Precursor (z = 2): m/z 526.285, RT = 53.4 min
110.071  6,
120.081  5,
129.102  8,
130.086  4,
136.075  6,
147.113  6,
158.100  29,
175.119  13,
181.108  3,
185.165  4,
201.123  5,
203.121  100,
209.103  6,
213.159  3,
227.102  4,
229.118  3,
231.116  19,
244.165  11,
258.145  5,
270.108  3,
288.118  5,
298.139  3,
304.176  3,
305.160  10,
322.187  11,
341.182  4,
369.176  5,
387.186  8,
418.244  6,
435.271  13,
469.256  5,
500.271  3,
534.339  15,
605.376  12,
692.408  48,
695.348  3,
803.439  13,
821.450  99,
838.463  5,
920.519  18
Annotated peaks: y1 +R 175.12 | y2 +F 322.19 | y3 +I 435.27 | y4 +V 534.34 | y5 +A 605.38 | y6 +S 692.41 | y7 +E 821.45 | y8 +V 920.52 | b2 +MV 231.12 | y2-H2O 304.18 | y2-NH3 305.16 | y3-NH3 418.24 | y7-H2O 803.44 | a2 203.12 | internal VI-CO 185.17 | internal VE-CO 201.12 | internal VI 213.16 | internal VE 229.12 | internal SAV 258.15 | internal ESA-H2O 270.11 | internal ESA 288.12 | internal VESA 387.19 | F immonium 120.08
Best candidate: MVESAVIFR
Certainty: 99%
PTMs: none | Molecular formula: C47H78N12O13S | Calculated monoisotopic mass: 1050.5532 Da | Source protein: Regulator of nonsense transcripts 2 (UPF2, Q9HAU5) | Position in protein: 883-891 | Measured neutral mass: 1050.555 Da

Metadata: The sample analysed here came from Homo sapiens. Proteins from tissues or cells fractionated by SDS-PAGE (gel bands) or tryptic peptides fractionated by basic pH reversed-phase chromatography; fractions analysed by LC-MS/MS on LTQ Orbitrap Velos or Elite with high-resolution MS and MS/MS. Conditions of this sample: clinical group: histologically normal; time: adult; material: B cells; extract: basic reversed-phase peptide fractionation; method: basic reversed-phase fractionation, LTQ Orbitrap Elite; fraction: 18. Peptides were generated by digestion with trypsin. The technique used to fragment the peptides was HCD.